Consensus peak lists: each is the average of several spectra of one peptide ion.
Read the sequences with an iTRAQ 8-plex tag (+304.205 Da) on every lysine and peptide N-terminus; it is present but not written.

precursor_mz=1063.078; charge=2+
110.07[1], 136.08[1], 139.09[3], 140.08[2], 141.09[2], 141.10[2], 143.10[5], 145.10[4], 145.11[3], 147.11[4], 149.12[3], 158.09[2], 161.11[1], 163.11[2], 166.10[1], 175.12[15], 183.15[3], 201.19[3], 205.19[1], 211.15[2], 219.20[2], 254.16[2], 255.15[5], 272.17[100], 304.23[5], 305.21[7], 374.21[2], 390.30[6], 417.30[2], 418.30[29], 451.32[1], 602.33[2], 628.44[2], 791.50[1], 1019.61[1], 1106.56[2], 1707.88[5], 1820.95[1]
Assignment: LPIYLDYSATTPVDPR
Conf.: strong
Theoretical neutral mass: 2124.1410 Da; Cleavages seen: 6 of 15; Species: Escherichia coli
Matched peaks:
136.08  imm(Y)
158.09  y1-NH3
175.12  y1
183.15  int PI-CO
211.15  int PI
254.16  y2-H2O
255.15  y2-NH3
272.17  y2
305.21  cleaved tag
374.21  int PIY
390.30  a1
418.30  b1
602.33  int PIYLD
628.44  b3
791.50  b4
1019.61  b6
1106.56  y10
1707.88  y15

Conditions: The sample comes from Escherichia coli. Peptide fragmentation: HCD.